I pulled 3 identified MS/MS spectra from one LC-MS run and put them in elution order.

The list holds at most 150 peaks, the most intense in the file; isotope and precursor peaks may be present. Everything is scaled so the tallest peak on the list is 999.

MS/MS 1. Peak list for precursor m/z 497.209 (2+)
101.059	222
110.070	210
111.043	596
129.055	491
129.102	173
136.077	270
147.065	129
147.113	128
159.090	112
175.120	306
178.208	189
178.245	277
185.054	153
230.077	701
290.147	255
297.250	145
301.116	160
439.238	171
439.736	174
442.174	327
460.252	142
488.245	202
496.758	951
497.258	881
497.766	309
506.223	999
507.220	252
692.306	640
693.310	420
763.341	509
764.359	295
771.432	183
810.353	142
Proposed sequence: DNAWSEDR via the M+1 peak (prob. 0.99)
PTMs: none; Bond coverage: 5 of 7; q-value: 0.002
Annotation: 506.223 -> y4, 230.077 -> b2, 692.306 -> y5, 763.341 -> y6, 693.310 -> y5 isotope, 175.120 -> y1, 290.147 -> y2, 301.116 -> b3, 159.090 -> imm. W

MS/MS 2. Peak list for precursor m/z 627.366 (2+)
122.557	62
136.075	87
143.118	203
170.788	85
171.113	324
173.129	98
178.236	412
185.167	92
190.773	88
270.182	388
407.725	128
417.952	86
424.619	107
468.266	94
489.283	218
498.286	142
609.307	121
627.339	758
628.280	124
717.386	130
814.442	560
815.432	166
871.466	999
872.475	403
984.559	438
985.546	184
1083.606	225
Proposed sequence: AVVLGPEVGVGTR (prob. 0.99)
PTMs: none; Bond coverage: 6 of 12; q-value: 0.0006
Annotation: 871.466 -> y9, 814.442 -> y8, 984.559 -> y10, 872.475 -> y9 isotope, 270.182 -> b3, 171.113 -> b2, 1083.606 -> y11, 489.283 -> y5, 143.118 -> a2, 717.386 -> y7, 407.725 -> y8 2+

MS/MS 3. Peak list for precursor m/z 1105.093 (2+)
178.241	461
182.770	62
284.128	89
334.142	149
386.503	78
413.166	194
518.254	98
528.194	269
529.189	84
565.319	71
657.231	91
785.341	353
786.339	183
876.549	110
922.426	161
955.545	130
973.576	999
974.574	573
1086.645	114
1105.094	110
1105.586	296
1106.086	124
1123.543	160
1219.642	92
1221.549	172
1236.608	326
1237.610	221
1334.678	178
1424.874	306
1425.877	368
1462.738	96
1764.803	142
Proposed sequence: PGEEDEKPAGLIPPLTFGLTK (prob. 0.90)
PTMs: none; Bond coverage: 7 of 20; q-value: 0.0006
Annotation: 973.576 -> y9, 974.574 -> y9 isotope, 1425.877 -> y14 isotope, 785.341 -> b7, 1236.608 -> b12, 1424.874 -> y14, 528.194 -> b5, 1237.610 -> b12 isotope, 413.166 -> b4, 786.339 -> b7 isotope, 1123.543 -> b11, 955.545 -> y9-H2O, 1086.645 -> y10, 1105.094 -> prec 2+, 657.231 -> b6, 284.128 -> b3

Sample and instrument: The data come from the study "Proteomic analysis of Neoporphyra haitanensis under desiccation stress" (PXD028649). The sample is from Pyropia haitanensis. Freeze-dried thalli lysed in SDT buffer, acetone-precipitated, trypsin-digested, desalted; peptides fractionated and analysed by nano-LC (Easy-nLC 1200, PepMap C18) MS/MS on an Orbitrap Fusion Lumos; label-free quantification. Conditions of this sample: material: thalli; treatment: hydrated (control). Proteolytic enzyme: trypsin. Measured on Orbitrap Fusion Lumos (HCD).